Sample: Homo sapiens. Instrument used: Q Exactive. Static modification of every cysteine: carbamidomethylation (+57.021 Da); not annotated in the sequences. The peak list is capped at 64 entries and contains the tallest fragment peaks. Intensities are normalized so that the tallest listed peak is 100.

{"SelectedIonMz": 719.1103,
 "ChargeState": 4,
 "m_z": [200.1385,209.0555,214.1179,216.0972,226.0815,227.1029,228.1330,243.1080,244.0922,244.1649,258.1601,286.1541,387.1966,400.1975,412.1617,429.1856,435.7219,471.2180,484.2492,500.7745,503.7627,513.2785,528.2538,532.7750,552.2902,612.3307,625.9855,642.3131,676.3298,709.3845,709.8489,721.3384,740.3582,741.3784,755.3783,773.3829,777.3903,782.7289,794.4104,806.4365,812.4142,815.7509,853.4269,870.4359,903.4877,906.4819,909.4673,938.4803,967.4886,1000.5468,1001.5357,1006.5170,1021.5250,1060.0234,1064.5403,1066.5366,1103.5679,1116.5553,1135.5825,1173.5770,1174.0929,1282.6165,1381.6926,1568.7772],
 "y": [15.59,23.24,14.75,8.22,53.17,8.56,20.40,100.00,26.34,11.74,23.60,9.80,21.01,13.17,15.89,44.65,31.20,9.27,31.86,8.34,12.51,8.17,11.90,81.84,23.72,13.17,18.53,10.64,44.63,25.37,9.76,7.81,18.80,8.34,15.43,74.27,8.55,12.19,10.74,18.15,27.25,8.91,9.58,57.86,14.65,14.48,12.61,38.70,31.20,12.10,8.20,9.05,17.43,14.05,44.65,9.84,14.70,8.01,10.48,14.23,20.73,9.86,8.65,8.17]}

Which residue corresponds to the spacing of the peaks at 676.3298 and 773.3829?
The difference is 97.0531, which corresponds to proline (P), residue mass 97.0528.

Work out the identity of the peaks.
ion	m/z
b2	243.1080
y10(2+)	532.7750
y7	773.3829
y8	870.4359
b2-NH3	226.0815
b3	429.1856
y10	1064.5403
y6	676.3298
y17(2+)	938.4803
y9(2+)	484.2492
y8(2+)	435.7219
y9	967.4886
internal NE	244.0922
y7-CH4SO	709.3845
internal WV-CO	258.1601
y7(2+)	387.1966
y21(2+) M+1	1174.0929
internal NL	228.1330
y17(3+)	625.9855
y8-CH4SO	806.4365
b3-NH3	412.1617
internal KA	200.1385
b6	755.3783
internal VN	214.1179
y9-CH4SO	903.4877
y17-CH4SO(2+)	906.4819
y21(2+)	1173.5770
y19(2+)	1060.0234
internal WVN	400.1975
y6-CH4SO	612.3307
y21(3+)	782.7289
y10-CH4SO	1000.5468
b4	528.2538
y2	244.1649
y11	1135.5825
internal WV	286.1541
internal NLNE	471.2180
y22(3+)	815.7509
internal EP	227.1029
y10-CH4SO(2+)	500.7745
internal PEEEKK	741.3784
internal NE-CO	216.0972
y10-CH4SO M+1	1001.5357
internal WVNL	513.2785
y20(2+)	1116.5553

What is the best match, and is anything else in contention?
NQWVNLNEPEEEKKAPPPPPTSM[Oxidation]PK (confidence 0.99)

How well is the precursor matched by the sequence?
The calculated m/z is 719.1089, so the error is +1.9 ppm.